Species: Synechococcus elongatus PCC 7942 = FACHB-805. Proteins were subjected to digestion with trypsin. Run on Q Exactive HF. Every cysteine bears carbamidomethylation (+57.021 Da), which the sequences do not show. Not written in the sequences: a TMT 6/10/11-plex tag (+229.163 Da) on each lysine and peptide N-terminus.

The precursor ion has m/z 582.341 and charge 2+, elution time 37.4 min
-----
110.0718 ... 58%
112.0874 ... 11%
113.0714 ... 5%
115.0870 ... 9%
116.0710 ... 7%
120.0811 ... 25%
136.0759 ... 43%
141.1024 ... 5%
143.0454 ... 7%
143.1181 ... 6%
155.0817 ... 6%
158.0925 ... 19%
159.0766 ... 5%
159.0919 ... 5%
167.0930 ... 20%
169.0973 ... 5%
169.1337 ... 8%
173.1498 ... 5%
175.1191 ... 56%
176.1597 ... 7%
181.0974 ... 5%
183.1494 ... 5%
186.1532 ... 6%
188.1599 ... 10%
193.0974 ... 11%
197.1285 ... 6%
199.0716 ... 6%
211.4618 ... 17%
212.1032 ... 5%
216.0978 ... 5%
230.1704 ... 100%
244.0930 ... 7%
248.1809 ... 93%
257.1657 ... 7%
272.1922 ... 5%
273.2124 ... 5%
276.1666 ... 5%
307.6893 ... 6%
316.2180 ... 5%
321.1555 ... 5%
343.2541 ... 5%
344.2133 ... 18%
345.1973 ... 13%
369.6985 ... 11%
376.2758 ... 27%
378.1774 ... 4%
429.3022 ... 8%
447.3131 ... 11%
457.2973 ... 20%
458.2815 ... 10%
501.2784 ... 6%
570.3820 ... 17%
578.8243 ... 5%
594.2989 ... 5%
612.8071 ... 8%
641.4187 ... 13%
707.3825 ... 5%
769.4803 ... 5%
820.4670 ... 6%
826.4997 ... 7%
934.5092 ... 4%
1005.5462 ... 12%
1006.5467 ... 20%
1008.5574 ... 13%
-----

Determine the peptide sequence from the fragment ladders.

A neutral mass of 1162.667 Da follows from the precursor at m/z 582.341 with charge 2+.

y series, read from the C-terminus, beginning at water plus a proton (19.018):
y1 175.1191: +156.1013 = R
y? 594.2989: +419.1798 = an unread stretch
y? 707.3825: +113.0836 = L/I
y? 820.4670: +113.0845 = L/I
MH+ minus the last y ion: 343.21 = N with the terminal +229.16

b series, reading in from the N-terminus, initial value a proton (1.007):
b1 344.2133: +343.2060 = N with the terminal +229.16
b2 457.2973: +113.0840 = L/I
b3 570.3820: +113.0847 = L/I
b4 641.4187: +71.0367 = A
b5 769.4803: +128.0616 = Q
b6 826.4997: +57.0194 = G
Final b -> MH+ less water: 319.16 = a gap that could be R + Y

From b 826.4997, y 175.1191 and the neutral mass: 163.06 = Y

Matched to NLLAQGYR, 1162.666 Da calc. These steps cannot tell L from I.

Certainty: secure
Peak identities: 112.09 [immonium R-NH3], 136.08 [immonium Y], 158.09 [y1-NH3], 175.12 [y1], 230.17 [intact tag], 316.22 [a1], 321.16 [y2-NH3], 344.21 [b1], 378.18 [y3-NH3], 429.30 [a2], 457.30 [b2], 570.38 [b3], 594.30 [y5], 641.42 [b4], 707.38 [y6], 769.48 [b5], 820.47 [y7], 826.50 [b6]